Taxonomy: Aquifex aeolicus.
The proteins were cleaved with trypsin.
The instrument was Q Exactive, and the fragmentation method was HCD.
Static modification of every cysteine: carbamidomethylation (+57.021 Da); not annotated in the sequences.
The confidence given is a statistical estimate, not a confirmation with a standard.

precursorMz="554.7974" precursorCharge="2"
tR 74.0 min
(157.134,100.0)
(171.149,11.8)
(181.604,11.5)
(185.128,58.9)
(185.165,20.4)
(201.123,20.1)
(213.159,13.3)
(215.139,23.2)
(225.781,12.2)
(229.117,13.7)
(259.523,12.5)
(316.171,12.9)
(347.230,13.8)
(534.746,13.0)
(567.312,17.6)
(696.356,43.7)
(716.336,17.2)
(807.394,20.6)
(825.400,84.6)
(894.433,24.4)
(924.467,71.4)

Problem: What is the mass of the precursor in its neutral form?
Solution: 1107.580 Da, which is the difference m/z − 1.00728 multiplied by 2.

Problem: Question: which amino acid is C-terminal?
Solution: K (lysine).

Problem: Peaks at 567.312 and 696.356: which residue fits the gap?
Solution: The separation is 129.044, consistent with glutamate (E) at residue mass 129.043.

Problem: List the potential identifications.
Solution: ALVEEGYSLK
Confidence: confident

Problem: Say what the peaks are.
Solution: 157.13 (a2+), 185.13 (b2+), 185.17 (int(LV-CO)), 201.12 (int(SL)), 213.16 (int(LV)), 229.12 (int(VE)), 347.23 (y3+), 567.31 (y5+), 696.36 (y6+), 807.39 (y7-H2O+), 825.40 (y7+), 924.47 (y8+)

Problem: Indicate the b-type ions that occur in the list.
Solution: b2.

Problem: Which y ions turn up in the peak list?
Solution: y3, y5, y6, y7 and y8.